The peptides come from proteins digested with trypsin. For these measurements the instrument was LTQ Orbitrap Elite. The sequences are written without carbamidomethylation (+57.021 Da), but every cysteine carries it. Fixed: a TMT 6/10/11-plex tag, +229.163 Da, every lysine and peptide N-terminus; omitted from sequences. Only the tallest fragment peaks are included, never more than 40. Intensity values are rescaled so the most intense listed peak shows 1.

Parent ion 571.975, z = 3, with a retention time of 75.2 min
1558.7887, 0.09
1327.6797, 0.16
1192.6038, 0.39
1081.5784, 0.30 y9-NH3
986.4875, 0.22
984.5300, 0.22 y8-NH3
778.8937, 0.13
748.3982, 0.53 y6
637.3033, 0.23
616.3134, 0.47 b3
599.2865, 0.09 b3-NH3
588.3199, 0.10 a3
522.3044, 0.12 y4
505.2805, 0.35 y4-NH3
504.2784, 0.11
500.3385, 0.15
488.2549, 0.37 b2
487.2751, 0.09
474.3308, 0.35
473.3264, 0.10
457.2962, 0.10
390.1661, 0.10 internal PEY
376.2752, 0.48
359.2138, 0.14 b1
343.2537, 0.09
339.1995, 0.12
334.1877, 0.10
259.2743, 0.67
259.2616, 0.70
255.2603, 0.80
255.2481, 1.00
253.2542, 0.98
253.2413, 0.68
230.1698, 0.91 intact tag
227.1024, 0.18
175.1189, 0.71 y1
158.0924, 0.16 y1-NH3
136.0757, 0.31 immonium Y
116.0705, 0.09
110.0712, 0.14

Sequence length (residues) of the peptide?
Its length is 12 residues.

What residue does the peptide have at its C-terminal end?
R, arginine.

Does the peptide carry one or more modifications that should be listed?
No modification to report.

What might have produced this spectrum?
EEQPPRPEYLAR
Reliability: 99%